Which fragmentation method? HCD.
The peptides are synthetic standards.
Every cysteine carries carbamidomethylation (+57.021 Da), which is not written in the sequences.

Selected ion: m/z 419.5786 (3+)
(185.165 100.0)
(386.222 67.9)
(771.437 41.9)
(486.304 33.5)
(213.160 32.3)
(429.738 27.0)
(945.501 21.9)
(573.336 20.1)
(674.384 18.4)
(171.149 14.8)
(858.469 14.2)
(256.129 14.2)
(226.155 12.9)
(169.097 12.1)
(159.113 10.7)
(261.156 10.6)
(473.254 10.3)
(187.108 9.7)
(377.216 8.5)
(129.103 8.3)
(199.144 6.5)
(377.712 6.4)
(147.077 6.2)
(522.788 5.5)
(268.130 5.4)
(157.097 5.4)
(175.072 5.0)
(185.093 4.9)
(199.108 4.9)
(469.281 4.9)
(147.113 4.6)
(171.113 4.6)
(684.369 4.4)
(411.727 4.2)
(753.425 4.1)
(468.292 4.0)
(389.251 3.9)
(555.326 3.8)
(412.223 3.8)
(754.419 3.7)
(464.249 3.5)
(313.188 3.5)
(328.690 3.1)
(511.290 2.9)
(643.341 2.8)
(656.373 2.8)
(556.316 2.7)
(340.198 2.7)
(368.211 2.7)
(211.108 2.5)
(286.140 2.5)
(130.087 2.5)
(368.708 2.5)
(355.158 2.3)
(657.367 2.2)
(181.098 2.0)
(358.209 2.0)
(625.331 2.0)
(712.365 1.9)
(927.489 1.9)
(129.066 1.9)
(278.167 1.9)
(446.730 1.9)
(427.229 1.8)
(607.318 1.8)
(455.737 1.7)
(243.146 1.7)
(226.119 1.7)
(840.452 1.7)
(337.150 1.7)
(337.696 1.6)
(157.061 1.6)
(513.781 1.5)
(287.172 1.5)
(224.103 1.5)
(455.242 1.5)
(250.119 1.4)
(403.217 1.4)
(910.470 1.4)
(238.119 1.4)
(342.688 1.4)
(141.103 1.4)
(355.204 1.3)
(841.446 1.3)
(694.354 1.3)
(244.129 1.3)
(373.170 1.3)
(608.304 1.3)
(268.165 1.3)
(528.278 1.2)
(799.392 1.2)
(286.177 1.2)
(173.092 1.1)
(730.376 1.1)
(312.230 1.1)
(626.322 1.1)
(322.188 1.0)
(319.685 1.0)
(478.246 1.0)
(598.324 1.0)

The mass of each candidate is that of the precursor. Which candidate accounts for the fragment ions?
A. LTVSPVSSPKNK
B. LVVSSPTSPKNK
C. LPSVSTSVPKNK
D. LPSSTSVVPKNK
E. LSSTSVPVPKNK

The answer is B, LVVSSPTSPKNK. Matched b and y fragment ions: 7 for A, 16 for B, 5 for C, 5 for D and 5 for E.

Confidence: 99%
Assignments: 185.165: a2; 386.222: y7^2; 486.304: y4; 213.160: b2; 429.738: y8^2; 945.501: y9; 573.336: y5; 674.384: y6; 171.149: int(VV-28); 858.469: y8; 226.155: int(PK); 169.097: int(VS-18); 159.113: int(VS-28); 261.156: y2; 473.254: y9^2; 187.108: int(VS); 377.216: y7-18^2; 129.103: y1-18; 199.144: int(VV); 377.712: y7-17^2; 147.077: int(SS-28); 522.788: y10^2; 268.130: int(SPT-18); 157.097: int(SP-28); 175.072: int(SS); 185.093: int(SP); 199.108: int(PT); 469.281: y4-17; 147.113: y1; 171.113: int(PT-28); 468.292: y4-18; 389.251: y3; 555.326: y5-18; 464.249: y9-18^2; 313.188: int(SPK); 328.690: y6-18^2; 511.290: int(PTSPK); 656.373: y6-18; 340.198: int(PKN); 286.140: int(SPT); 130.087: y1-17; 181.098: int(PT-18); 625.331: int(PTSPKN); 927.489: y9-18; 278.167: y5-18^2; 427.229: int(SPKN); 243.146: y2-18; 840.452: y8-18; 337.696: y6^2; 157.061: int(SS-18); 513.781: y10-18^2; 287.172: y5^2; 841.446: y8-17; 244.129: y2-17; 373.170: int(SSPT); 268.165: int(VVS-18); 286.177: int(VVS); 312.230: b3